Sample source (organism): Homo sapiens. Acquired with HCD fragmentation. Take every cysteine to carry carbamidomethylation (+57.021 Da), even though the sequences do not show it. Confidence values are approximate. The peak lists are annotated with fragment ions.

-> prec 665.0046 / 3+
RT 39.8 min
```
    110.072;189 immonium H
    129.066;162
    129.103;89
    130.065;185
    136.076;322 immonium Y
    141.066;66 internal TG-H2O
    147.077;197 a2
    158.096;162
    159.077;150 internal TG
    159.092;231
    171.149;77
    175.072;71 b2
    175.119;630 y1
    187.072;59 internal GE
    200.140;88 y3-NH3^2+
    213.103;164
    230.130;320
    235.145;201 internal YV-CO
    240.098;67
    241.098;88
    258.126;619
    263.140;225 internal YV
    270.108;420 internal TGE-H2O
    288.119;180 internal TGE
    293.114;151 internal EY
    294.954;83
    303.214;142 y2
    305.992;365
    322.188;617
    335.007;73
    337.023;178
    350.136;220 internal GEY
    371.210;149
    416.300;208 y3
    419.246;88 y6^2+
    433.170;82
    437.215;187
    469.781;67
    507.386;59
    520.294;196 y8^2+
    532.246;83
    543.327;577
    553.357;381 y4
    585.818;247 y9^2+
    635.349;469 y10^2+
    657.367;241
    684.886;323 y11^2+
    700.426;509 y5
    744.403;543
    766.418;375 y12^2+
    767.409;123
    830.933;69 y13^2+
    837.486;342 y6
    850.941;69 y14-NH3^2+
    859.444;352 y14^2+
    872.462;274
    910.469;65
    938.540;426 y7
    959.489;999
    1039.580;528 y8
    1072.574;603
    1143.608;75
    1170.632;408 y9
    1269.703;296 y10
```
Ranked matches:
* SSTGEYVVMTTHFHLKR (near certain, 99%)
Mods: none | Elemental formula: C88H137N25O26S | Calculated monoisotopic mass: 1991.9887 Da | Mass error: +1.6 ppm | Explained intensity: 53% | Observed mass: 1991.992 Da